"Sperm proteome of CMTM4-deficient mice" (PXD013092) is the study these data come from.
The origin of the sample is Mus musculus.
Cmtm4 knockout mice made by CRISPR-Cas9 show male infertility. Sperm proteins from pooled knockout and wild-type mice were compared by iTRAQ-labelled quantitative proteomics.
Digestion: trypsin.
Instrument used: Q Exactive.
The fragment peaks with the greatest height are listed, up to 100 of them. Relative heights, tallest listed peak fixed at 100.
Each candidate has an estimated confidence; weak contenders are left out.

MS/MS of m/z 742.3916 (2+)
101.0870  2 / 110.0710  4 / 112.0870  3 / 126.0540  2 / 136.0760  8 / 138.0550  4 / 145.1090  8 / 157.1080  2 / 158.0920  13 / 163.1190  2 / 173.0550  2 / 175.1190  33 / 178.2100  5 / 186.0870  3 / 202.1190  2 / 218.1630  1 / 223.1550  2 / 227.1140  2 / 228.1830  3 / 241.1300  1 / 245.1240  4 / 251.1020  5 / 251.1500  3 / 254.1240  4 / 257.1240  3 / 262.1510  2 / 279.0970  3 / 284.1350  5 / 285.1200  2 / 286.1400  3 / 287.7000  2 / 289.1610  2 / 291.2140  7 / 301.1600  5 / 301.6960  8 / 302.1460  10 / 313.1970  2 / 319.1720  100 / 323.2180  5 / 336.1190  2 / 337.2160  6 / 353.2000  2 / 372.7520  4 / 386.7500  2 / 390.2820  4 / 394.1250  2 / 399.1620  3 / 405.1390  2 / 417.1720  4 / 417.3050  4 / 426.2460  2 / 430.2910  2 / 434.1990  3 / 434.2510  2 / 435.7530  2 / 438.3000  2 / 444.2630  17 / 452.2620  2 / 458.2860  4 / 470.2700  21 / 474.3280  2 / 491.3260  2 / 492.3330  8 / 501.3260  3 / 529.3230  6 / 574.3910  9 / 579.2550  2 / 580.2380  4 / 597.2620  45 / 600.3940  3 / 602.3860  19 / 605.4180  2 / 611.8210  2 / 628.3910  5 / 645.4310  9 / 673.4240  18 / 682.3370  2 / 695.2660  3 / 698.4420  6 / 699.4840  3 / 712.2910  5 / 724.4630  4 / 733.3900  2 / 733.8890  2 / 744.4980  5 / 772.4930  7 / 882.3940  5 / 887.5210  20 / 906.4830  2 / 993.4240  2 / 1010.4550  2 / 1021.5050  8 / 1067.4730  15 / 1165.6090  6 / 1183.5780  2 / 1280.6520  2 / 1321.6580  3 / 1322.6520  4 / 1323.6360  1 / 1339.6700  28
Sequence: [iTRAQ4plex]-K[iTRAQ4plex]GQAVDYDGSR
Confidence: near certain, 99%
Mods: an iTRAQ 4-plex tag on the N-terminus and an iTRAQ 4-plex tag on K1 | Elemental formula: C57[13C]6H102N18[15N]2O21 | Monoisotopic mass: 1482.7670 Da | Intensity explained: 66% | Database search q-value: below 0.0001 | Protein match: Protein disulfide-isomerase A4 (Pdia4, P08003) | Protein's organism: Mus musculus | Observed mass: 1482.769 Da
Marked peaks: 175.1190: y1 | 262.1510: y2 | 319.1720: y3 | 434.1990: y4 | 597.2620: y5 | 712.2910: y6 | 882.3940: y8 | 1010.4550: y9 | 1067.4730: y10 | 417.3050: b1 | 474.3280: b2 | 602.3860: b3 | 673.4240: b4 | 772.4930: b5 | 386.7500: b5^2 | 887.5210: b6 | 444.2630: b6^2 | 1165.6090: b8 | 611.8210: b9^2 | 157.1080: y1-H2O | 158.0920: y1-NH3 | 245.1240: y2-NH3 | 301.1600: y3-H2O | 302.1460: y3-NH3 | 417.1720: y4-NH3 | 579.2550: y5-H2O | 580.2380: y5-NH3 | 695.2660: y6-NH3 | 993.4240: y9-NH3 | 435.7530: b6-NH3^2 | 574.3910: a3 | 645.4310: a4 | 744.4980: a5 | 733.3900: parent-H2O^2 | 173.0550: int(DG) | 186.0870: int(GQ) | 251.1020: int(DY-CO) | 257.1240: int(GQA) | 279.0970: int(DY) | 286.1400: int(AVD) | 336.1190: int(YDG) | 394.1250: int(DYD) | 112.0870: imm. R-NH3 | 136.0760: imm. Y | 145.1090: intact tag | 733.8890: parent-H2O^2+i